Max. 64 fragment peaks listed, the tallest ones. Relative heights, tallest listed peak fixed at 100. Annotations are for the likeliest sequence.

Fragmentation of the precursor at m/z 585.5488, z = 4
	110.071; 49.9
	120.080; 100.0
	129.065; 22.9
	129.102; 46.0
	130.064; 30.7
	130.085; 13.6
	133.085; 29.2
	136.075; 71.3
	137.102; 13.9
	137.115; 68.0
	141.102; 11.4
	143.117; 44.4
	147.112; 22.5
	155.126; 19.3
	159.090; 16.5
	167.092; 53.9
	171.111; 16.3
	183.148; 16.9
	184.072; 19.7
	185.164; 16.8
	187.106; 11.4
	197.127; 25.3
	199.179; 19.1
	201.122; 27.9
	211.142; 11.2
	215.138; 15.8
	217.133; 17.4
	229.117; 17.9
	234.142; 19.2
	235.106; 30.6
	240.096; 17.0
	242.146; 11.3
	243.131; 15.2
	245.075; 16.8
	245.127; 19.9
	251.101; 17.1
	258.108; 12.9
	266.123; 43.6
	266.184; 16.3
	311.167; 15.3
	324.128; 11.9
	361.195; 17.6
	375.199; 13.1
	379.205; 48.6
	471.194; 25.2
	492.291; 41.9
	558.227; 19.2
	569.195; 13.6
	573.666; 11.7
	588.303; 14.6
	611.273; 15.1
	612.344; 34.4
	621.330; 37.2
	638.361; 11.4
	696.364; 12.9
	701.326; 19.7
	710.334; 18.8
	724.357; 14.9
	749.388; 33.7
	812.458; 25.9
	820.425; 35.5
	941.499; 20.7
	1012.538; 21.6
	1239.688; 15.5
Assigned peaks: 110.071 Imm-H; 129.102 y1-H2O; 130.085 y1-NH3; 136.075 Imm-Y; 147.112 y1; 234.142 y2; 266.123 b2; 311.167 b5 2+; 361.195 b3-H2O; 375.199 b6 2+; 379.205 b3; 492.291 b4; 588.303 y10 2+; 612.344 y5; 621.330 b5; 701.326 y12-H2O 2+; 710.334 y12 2+; 749.388 b6; 812.458 y7; 820.425 b7; 941.499 y8; 1012.538 y9
Leading candidate: HQILEQAVEDYAETVHQLSK with an M+1 precursor
P(correct): 90%
Modifications: none; Formula: C102H160N28O35; Explained intensity: 42%; Bonds covered: 14 of 19; Protein's organism: Homo sapiens; Measured neutral mass: 2338.166 Da (M+1 peak)

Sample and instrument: Organism: Homo sapiens. The study asks whether the androgen dihydrotestosterone changes the proteome of primary human proximal tubular epithelial cells, compared with estradiol and control treatment. Proteomes were quantified with a spike-in SILAC standard in 4 independent experiments, and each sample was fractionated before LC-MS. Precursor fragmentation: HCD.